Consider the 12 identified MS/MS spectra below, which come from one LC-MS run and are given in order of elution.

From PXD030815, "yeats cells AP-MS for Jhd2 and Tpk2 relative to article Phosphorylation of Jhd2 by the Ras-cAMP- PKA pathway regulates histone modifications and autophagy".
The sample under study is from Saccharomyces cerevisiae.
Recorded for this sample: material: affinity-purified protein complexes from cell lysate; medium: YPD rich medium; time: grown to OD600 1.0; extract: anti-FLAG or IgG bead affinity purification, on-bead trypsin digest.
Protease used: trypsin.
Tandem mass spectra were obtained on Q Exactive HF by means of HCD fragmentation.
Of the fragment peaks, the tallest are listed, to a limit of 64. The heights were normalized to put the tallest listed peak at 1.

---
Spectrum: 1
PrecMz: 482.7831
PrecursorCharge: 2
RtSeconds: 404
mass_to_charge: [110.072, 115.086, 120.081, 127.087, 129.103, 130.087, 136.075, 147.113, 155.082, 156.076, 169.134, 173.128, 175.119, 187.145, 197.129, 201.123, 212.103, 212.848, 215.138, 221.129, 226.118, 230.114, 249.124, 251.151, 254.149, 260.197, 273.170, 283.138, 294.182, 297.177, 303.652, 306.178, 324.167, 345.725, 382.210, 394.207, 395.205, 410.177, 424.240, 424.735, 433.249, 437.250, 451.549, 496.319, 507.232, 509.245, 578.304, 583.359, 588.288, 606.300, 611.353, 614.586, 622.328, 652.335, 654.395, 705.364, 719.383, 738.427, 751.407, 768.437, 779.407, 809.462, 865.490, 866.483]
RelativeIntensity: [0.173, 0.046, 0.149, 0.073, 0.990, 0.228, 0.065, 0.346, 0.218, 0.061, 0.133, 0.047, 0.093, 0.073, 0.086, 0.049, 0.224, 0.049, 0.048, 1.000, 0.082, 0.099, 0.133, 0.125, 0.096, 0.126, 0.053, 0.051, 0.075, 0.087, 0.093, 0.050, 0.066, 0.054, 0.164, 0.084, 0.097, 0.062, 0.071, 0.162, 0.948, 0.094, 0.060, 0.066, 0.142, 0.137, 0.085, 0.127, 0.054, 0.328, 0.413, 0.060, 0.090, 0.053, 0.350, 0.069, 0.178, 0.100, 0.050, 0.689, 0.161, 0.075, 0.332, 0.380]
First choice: VPNASHVIK, 99%
PTMs: none
Elemental formula: C43H73N13O12
Cleavages seen: 8 of 8
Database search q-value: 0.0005
Measured neutral mass: 963.552 Da
Peak annotations:
mz,ion
129.103,y1-H2O+
433.249,y8++
768.437,y7+
654.395,y6+
147.113,y1+
865.490,y8+
606.300,b6+
130.087,y1-NH3+
212.103,int PN
110.072,imm. H
382.210,b4+
424.735,y8-NH3++
507.232,int PNASH
169.134,a2+
583.359,y5+
260.197,y2+
395.205,int ASHV
437.250,int SHVI
303.652,b6++
197.129,b2+
578.304,a6+
424.240,y8-H2O++
705.364,b7+
496.319,y4+
324.167,int SHV
410.177,int NASH
588.288,b6-H2O+
283.138,int PNA
751.407,y7-NH3+

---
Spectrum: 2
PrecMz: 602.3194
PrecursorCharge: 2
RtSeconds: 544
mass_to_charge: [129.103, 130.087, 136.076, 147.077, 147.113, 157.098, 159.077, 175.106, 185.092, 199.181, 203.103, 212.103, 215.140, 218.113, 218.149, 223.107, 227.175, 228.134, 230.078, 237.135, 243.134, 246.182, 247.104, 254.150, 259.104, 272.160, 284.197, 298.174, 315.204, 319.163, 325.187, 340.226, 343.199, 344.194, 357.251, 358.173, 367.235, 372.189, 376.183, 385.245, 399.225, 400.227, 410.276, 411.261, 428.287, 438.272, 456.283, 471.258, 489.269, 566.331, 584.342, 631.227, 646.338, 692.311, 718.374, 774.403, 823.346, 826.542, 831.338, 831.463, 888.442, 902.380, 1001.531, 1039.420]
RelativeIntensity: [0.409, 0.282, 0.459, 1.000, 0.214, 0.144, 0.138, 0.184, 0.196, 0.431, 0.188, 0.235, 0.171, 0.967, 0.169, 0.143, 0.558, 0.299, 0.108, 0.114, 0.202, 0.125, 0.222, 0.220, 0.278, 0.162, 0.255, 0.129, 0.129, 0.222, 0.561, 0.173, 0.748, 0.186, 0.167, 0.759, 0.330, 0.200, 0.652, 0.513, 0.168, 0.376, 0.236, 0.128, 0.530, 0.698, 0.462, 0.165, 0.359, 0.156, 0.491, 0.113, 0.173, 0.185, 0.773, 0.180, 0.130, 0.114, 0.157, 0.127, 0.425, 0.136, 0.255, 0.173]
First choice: TTLNQDEAIAK, 90%
PTMs: none
Elemental formula: C50H86N14O20
Cleavages seen: 6 of 10
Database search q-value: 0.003
Measured neutral mass: 1202.624 Da
Peak annotations:
mz,ion
385.245,y4-NH3+
888.442,y8+
129.103,y1-H2O+
130.087,y1-NH3+
1001.531,y9+
147.113,y1+
185.092,b2-H2O+
203.103,b2+
175.106,a2+
774.403,y7+
646.338,y6+
218.149,y2+
298.174,b3-H2O+

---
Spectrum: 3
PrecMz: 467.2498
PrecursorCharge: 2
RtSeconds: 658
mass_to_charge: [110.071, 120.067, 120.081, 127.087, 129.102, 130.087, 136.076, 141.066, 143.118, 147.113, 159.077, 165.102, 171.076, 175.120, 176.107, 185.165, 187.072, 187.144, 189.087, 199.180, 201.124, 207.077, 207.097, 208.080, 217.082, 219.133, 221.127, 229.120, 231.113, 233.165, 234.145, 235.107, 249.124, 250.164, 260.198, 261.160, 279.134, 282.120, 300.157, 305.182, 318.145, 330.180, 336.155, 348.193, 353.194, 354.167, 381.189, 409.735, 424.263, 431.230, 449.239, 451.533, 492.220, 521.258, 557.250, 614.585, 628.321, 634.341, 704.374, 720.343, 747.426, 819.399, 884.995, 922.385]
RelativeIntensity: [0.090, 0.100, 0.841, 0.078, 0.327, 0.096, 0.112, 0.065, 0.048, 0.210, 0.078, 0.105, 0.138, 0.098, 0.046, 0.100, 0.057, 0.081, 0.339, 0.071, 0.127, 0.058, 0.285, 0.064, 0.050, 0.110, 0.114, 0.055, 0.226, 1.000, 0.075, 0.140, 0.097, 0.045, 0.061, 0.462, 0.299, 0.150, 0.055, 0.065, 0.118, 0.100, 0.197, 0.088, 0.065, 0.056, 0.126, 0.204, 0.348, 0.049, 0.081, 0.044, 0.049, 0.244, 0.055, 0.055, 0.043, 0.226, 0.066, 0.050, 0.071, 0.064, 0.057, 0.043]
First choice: ADIISEASK, 90%
PTMs: none
Elemental formula: C39H68N10O16
Cleavages seen: 6 of 8
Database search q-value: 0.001
Measured neutral mass: 932.485 Da
Peak annotations:
mz,ion
129.102,y1-H2O+
521.258,y5+
634.341,y6+
147.113,y1+
130.087,y1-NH3+
159.077,a2+
234.145,y2+
747.426,y7+
305.182,y3+
187.072,b2+
300.157,b3+

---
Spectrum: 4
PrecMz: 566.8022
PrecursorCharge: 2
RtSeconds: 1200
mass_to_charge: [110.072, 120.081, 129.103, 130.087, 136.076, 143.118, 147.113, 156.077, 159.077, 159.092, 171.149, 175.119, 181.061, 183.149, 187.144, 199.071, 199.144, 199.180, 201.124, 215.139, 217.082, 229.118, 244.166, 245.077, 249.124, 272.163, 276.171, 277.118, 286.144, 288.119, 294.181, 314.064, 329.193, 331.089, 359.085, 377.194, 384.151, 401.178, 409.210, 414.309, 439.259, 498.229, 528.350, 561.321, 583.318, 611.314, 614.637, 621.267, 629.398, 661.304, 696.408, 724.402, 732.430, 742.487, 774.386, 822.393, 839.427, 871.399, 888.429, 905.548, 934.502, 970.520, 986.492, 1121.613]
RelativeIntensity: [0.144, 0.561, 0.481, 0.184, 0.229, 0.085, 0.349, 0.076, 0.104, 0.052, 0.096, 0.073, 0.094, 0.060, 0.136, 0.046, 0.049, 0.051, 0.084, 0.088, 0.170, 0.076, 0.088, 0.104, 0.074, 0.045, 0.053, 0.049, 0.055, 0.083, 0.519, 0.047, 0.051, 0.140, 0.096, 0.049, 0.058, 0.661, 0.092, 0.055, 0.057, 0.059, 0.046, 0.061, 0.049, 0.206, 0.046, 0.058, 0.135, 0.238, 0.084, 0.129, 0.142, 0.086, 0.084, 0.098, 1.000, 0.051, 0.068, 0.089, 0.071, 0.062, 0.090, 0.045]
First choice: REDPLLDFK, 99%
PTMs: none
Elemental formula: C51H81N13O16
Cleavages seen: 6 of 8
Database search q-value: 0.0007
Measured neutral mass: 1131.590 Da
Peak annotations:
mz,ion
839.427,b7+
401.178,b3+
120.081,imm. F
294.181,y2+
129.103,y1-H2O+
147.113,y1+
611.314,b5+
130.087,y1-NH3+
217.082,int ED-CO
732.430,y6+
724.402,b6+
245.077,int ED
822.393,b7-NH3+
409.210,y3+
986.492,b8+
201.124,int LD-CO
696.408,a6+
229.118,int LD
498.229,b4+
384.151,b3-NH3+
439.259,int DPLL
276.171,y2-H2O+
583.318,a5+

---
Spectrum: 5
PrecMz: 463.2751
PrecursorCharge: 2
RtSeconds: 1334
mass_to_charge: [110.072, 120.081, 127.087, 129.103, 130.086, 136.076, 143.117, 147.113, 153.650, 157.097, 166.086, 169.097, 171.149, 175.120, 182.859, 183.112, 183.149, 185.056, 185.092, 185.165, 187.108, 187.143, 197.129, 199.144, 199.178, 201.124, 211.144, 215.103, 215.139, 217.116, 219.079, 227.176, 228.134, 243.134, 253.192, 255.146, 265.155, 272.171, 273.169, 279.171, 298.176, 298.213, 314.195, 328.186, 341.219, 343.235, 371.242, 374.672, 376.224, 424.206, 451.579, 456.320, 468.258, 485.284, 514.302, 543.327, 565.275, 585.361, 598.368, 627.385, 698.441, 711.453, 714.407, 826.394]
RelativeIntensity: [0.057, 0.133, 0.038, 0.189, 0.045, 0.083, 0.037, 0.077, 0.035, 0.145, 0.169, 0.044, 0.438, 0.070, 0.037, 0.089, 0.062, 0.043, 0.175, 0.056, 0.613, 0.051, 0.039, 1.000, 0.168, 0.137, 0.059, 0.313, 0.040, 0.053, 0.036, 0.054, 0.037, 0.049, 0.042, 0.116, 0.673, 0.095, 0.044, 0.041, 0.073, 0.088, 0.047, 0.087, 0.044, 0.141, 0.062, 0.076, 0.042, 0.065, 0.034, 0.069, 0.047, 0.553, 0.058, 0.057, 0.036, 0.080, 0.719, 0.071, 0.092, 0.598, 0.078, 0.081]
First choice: DVIINVPR, 99%
PTMs: none
Elemental formula: C41H72N12O12
Cleavages seen: 6 of 7
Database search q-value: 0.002
Measured neutral mass: 924.536 Da
Peak annotations:
mz,ion
598.368,y5+
187.108,a2+
711.453,y6+
485.284,y4+
215.103,b2+
255.146,y2-NH3+
272.171,y2+
328.186,b3+
175.120,y1+
371.242,y3+
468.258,y4-NH3+
341.219,int IIN

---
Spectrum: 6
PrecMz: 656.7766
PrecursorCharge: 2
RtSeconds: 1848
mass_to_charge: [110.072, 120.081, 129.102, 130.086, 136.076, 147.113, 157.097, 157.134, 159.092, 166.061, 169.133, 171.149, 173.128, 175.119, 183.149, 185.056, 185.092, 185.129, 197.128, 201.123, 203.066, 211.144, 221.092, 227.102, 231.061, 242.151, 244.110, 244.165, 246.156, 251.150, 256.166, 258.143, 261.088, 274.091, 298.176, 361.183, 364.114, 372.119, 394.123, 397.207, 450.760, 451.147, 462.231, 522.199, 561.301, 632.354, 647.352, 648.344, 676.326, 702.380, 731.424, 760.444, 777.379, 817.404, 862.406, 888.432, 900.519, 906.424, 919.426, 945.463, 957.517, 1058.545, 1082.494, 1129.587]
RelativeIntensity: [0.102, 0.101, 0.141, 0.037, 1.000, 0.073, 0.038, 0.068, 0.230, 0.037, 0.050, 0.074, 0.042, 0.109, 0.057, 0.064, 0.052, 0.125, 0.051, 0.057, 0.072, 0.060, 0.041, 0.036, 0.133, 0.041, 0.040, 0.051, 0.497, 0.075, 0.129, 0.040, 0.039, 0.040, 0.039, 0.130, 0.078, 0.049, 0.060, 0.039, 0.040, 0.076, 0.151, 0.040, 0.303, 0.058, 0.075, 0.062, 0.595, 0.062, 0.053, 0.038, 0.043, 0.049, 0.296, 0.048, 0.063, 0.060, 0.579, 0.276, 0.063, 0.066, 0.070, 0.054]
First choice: DDYGWDVTDAR, 99%
PTMs: none
Elemental formula: C56H77N15O22
Cleavages seen: 9 of 10
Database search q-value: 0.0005
Measured neutral mass: 1311.539 Da
Peak annotations:
mz,ion
136.076,imm. Y
676.326,y6+
919.426,y8+
246.156,y2+
561.301,y5+
862.406,y7+
159.092,imm. W
462.231,y4+
231.061,b2+
361.183,y3+
175.119,y1+
451.147,b4+
203.066,a2+
1082.494,y9+
394.123,b3+
201.123,int VT
173.128,int VT-CO
221.092,int YG
244.110,int GW
522.199,int DYGW

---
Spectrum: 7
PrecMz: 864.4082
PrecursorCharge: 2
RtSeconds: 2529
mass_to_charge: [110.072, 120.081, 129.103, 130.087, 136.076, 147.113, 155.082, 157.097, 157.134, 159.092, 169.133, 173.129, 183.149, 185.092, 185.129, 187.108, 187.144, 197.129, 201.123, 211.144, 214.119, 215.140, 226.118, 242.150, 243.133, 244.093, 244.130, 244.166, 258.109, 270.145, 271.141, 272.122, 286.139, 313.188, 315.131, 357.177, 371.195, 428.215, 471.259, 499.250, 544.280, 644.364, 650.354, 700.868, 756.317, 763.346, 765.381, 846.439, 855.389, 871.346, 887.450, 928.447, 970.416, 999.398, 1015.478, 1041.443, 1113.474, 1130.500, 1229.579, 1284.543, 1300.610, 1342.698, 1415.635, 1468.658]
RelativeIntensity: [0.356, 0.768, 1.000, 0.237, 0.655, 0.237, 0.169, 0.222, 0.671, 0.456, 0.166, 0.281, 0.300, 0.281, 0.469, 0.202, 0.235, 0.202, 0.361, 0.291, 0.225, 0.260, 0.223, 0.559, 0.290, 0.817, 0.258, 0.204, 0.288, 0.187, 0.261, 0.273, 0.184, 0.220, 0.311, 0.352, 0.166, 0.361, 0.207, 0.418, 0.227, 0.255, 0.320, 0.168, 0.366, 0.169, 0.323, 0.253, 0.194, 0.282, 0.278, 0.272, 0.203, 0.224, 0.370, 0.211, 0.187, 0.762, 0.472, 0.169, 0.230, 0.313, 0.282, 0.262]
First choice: ALQDAVDSYDKFDQL, 99%
PTMs: none
Elemental formula: C76H114N18O28
Cleavages seen: 10 of 14
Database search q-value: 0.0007
Measured neutral mass: 1726.802 Da
Peak annotations:
mz,ion
120.081,imm. F
1130.500,y9+
157.134,a2+
136.076,imm. Y
242.150,y2-H2O+
1229.579,y10+
185.129,b2+
499.250,b5+
1015.478,y8+
428.215,b4+
357.177,y3-H2O+
765.381,y6+
650.354,y5+
315.131,int QDA
243.133,y2-NH3+
1415.635,y12+
928.447,y7+
1468.658,b13+
1300.610,y11+
313.188,b3+
471.259,a5+
1113.474,y9-NH3+
286.139,int DAV
763.346,y13-H2O++

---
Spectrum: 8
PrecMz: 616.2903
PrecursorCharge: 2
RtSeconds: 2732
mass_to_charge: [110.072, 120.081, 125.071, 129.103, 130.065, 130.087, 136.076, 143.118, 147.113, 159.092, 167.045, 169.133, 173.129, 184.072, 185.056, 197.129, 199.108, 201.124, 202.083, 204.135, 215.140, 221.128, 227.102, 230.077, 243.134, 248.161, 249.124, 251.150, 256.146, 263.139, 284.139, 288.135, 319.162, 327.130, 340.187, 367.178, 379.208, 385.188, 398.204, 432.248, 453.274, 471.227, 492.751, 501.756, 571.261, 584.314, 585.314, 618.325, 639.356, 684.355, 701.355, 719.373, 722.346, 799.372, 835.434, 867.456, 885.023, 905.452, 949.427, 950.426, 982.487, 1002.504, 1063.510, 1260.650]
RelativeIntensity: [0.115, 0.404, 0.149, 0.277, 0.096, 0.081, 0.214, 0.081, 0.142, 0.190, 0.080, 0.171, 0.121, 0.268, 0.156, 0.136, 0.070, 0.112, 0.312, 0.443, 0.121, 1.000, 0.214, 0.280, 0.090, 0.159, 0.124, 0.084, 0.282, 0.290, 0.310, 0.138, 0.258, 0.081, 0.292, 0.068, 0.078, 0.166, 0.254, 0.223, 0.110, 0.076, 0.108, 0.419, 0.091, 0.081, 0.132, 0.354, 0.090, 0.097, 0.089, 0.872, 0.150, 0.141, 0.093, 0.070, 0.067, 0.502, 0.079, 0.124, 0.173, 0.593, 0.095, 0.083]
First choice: NDPWTWLDGK, 99%
PTMs: none
Elemental formula: C57H78N14O17
Cleavages seen: 8 of 9
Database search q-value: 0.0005
Measured neutral mass: 1230.566 Da
Peak annotations:
mz,ion
719.373,y6+
1002.504,y8+
905.452,y7+
204.135,y2+
501.756,y8++
618.325,y5+
202.083,a2+
230.077,b2+
129.103,y1-H2O+
319.162,y3+
432.248,y4+
159.092,imm. W
385.188,int PWT
147.113,y1+
492.751,y8-H2O++
684.355,int PWTWL
701.355,y6-H2O+
327.130,b3+
130.087,y1-NH3+
367.178,int PWT-H2O

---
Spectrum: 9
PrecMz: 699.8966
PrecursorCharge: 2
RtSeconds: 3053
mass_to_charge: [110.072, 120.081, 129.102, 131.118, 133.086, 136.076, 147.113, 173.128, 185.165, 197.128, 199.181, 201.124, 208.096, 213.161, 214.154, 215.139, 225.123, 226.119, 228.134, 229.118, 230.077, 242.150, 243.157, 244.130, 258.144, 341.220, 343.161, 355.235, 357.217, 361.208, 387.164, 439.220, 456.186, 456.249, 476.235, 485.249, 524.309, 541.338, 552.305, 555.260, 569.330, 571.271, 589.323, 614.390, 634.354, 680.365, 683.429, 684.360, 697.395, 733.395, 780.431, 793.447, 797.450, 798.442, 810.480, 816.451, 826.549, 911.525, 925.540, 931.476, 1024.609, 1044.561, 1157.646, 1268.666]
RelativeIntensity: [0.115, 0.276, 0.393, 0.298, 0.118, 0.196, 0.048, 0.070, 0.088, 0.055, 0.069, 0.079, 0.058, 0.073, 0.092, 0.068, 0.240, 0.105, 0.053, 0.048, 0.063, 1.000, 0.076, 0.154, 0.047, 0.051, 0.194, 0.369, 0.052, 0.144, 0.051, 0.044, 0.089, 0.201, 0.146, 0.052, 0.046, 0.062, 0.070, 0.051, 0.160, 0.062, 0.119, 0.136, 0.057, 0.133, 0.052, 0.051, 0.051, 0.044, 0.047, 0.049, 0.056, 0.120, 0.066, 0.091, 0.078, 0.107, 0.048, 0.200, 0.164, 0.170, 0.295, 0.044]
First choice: IQLIDNLLDKVD, 99%
PTMs: none
Elemental formula: C62H107N15O21
Cleavages seen: 8 of 11
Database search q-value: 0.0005
Measured neutral mass: 1397.779 Da
Peak annotations:
mz,ion
242.150,b2+
355.235,b3+
1157.646,y10+
225.123,b2-NH3+
456.249,int LIDN
931.476,y8+
343.161,int IDN
1044.561,y9+
244.130,int DK
476.235,y4+
361.208,y3+
680.365,b6-NH3+
798.442,y7-H2O+
589.323,y5+
214.154,a2+
816.451,y7+
201.124,int ID-CO
810.480,b7+
230.077,int DN
634.354,y11-H2O++
228.134,int NL
357.217,int LDK
697.395,b6+
341.220,int NLL
793.447,b7-NH3+
229.118,int ID
1268.666,y11-NH3+

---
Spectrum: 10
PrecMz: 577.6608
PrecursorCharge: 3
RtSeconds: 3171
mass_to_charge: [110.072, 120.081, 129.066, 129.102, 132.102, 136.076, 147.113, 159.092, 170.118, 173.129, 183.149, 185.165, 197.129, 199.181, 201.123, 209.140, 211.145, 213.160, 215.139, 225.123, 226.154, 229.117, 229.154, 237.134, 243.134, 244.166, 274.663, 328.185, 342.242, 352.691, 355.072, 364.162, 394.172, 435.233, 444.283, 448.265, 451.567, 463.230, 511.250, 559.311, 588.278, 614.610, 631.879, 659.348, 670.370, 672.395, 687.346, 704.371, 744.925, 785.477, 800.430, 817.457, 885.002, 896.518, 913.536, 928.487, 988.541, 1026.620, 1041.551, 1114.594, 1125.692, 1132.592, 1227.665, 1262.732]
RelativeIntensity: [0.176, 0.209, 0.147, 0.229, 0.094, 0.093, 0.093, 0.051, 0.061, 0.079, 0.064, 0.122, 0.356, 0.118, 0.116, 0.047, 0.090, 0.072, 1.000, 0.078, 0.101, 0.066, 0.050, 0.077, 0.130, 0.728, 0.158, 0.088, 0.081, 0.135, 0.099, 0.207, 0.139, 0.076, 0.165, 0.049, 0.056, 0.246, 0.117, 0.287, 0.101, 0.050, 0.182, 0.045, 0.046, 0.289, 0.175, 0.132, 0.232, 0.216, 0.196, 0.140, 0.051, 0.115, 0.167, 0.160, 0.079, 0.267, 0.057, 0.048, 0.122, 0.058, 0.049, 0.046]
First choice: EIPEHVIQLLDSLPK, 99%
PTMs: none
Elemental formula: C79H131N19O24
Cleavages seen: 11 of 14
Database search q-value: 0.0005
Measured neutral mass: 1729.961 Da
Peak annotations:
mz,ion
215.139,a2+
244.166,y2+
672.395,y6+
559.311,y5+
1026.620,y9+
463.230,int PEHV
744.925,y13++
129.102,y1-H2O+
785.477,y7+
364.162,int PEH
800.430,b7-H2O+
631.879,y11++
110.072,imm. H
687.346,b6-H2O+
913.536,y8+
444.283,y4+
928.487,b8-H2O+
704.371,int PEHVIQ
243.134,b2+
185.165,int VI-CO
1125.692,y10+
201.123,int SL
896.518,y8-NH3+
226.154,y2-H2O+
588.278,b5-H2O+
147.113,y1+
211.145,int IP
328.185,y6-NH3++
173.129,int SL-CO
225.123,b2-H2O+
237.134,int HV
213.160,int VI
229.117,int LD
183.149,int IP-CO
448.265,y8-H2O++
209.140,int HV-CO

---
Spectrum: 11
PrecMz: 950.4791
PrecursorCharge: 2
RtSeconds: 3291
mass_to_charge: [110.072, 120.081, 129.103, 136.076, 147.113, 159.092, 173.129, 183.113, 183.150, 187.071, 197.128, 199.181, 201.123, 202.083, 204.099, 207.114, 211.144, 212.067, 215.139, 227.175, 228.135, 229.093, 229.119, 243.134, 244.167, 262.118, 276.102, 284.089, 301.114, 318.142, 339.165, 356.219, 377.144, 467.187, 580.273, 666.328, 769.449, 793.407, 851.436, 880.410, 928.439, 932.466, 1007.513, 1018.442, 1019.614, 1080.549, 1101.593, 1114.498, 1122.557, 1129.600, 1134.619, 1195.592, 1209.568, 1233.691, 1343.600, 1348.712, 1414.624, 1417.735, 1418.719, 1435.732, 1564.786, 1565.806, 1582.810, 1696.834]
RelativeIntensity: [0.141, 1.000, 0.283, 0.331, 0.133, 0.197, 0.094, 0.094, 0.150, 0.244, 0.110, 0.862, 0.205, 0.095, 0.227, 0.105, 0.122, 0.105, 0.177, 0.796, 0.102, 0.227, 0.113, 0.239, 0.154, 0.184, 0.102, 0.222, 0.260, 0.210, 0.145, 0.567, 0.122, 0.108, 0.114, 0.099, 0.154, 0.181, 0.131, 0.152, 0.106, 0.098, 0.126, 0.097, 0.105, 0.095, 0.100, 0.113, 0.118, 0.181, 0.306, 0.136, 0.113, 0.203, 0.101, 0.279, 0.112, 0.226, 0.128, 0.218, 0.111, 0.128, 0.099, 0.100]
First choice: LLELSNVLHDVDSFNNA, 99%
PTMs: none
Elemental formula: C83H130N22O29
Cleavages seen: 10 of 16
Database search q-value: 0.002
Measured neutral mass: 1898.944 Da
Peak annotations:
mz,ion
120.081,imm. F
199.181,a2+
227.175,b2+
356.219,b3+
1134.619,b10+
1348.712,b12+
301.114,y3-NH3+
187.071,y2-NH3+
243.134,int LE
229.093,int NN
204.099,y2+
1417.735,b13-H2O+
1435.732,b13+
318.142,y3+
201.123,int LS
1233.691,b11+
262.118,int FN
215.139,int LE-CO
769.449,b7+
110.072,imm. H
1565.806,b14-NH3+
1418.719,b13-NH3+
1114.498,y10-NH3+
1414.624,y13-NH3+
1564.786,b14-H2O+
467.187,int HDVD
1696.834,b15+
1582.810,b14+
1018.442,y9+
202.083,int SN
183.113,int LS-H2O
173.129,int LS-CO

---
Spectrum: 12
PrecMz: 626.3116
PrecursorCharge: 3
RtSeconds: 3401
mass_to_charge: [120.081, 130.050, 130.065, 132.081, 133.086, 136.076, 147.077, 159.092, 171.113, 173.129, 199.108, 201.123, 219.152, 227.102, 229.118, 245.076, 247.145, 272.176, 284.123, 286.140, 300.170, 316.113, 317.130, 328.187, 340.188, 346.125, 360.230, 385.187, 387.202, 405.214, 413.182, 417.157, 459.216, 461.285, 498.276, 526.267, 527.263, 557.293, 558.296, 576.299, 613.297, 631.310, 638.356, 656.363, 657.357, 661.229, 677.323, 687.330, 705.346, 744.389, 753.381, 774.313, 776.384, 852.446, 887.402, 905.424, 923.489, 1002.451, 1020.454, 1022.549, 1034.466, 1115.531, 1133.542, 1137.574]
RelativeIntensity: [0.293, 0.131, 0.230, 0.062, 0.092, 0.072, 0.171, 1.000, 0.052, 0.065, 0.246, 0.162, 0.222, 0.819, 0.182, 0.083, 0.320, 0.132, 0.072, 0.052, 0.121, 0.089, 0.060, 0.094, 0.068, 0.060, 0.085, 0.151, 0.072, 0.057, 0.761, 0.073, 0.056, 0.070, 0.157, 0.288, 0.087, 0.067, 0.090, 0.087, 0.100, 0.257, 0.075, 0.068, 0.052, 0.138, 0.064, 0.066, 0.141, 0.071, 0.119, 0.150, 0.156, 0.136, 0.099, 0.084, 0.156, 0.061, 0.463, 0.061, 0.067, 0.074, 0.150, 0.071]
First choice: VFITDEAEDLIPEWLS, 99%
PTMs: none
Elemental formula: C87H129N17O29
Cleavages seen: 10 of 15
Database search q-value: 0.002
Measured neutral mass: 1875.913 Da
Peak annotations:
mz,ion
159.092,imm. W
227.102,int PE
413.182,int PEW
1020.454,b9+
247.145,b2+
120.081,imm. F
526.267,int IPEW
631.310,y5+
199.108,int PE-CO
219.152,a2+
229.118,int DL
201.123,y2-H2O+
776.384,b7+
1133.542,b10+
705.346,b6+
272.176,int WL-CO
300.170,int WL
613.297,y5-H2O+
558.296,b5-H2O+
316.113,int DEA
576.299,b5+
360.230,b3+
905.424,b8+
245.076,int DE
1115.531,b10-H2O+
387.202,y3-H2O+
744.389,y6+
340.188,int IPE
687.330,b6-H2O+
1002.451,b9-H2O+
346.125,int TDE
405.214,y3+